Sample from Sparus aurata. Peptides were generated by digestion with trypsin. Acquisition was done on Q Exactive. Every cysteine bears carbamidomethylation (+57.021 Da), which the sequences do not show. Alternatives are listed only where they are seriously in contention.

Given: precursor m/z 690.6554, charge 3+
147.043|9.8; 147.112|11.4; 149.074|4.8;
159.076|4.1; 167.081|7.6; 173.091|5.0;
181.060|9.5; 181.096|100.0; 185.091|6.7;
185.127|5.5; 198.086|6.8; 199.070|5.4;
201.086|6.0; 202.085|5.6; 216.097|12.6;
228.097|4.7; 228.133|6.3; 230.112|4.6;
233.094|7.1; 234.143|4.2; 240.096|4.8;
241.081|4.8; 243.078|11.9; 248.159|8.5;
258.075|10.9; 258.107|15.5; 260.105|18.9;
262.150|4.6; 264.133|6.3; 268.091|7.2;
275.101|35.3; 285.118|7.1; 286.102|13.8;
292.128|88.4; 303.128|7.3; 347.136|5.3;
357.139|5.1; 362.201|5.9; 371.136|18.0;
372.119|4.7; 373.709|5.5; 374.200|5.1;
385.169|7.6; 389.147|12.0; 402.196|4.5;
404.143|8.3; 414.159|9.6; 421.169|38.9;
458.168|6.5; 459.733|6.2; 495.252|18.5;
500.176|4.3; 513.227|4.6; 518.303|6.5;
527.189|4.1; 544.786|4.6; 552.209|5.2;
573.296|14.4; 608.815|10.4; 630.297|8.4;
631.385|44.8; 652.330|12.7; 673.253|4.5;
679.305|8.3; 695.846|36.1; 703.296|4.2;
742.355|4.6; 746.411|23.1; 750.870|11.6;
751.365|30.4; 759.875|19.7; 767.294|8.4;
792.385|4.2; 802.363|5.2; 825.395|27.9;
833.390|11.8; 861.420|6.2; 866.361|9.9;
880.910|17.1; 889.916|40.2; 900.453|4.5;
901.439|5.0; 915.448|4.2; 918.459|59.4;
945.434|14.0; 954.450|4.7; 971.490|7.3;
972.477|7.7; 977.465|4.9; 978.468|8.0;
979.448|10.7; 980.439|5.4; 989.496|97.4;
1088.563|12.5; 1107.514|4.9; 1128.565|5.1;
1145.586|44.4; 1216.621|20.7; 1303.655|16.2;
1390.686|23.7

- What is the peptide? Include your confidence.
  YQEMQSSAGVAGDDLRNTK
Est. probability: 99%

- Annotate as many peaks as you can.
  y1 147.112
SA internal 159.076
y3-NH3++ 173.091
QS-H2O internal 198.086
QS internal 216.097
AGV internal 228.133
QE-CO internal 230.112
QE-H2O internal 240.096
y2 248.159
QE internal 258.107
MQ internal 260.105
a2 264.133
b2-NH3 275.101
QSS-H2O internal 285.118
b2 292.128
QSS internal 303.128
MQS internal 347.136
y3 362.201
QEM-H2O internal 371.136
y6++ 373.709
QEM internal 389.147
b3-NH3 404.143
b3 421.169
y8++ 459.733
y9++ 495.252
y4 518.303
y10++ 544.786
b4 552.209
y11++ 573.296
y12++ 608.815
y5 631.385
y13++ 652.330
y14++ 695.846
y6 746.411
y15-H2O++ 750.870
y15-NH3++ 751.365
y15++ 759.875
b6 767.294
y16++ 825.395
y17-H2O++ 880.910
y17++ 889.916
y8-H2O 900.453
y8-NH3 901.439
y8 918.459
y18-NH3++ 945.434
y9-H2O 971.490
y9-NH3 972.477
y9 989.496
y10 1088.563
y11-NH3 1128.565
y11 1145.586
y12 1216.621
y13 1303.655
y14 1390.686

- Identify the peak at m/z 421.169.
  Assignment for m/z 421.169: b3, i.e. the first 3 residues (YQE), charge 1+.

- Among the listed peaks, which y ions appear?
  y1, y2, y3, y4, y5, y6, y8, y9, y10, y11, y12, y13, y14, y15, y16 and y17.

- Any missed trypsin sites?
  The missed-cleavage count is 1, with no cut after R16.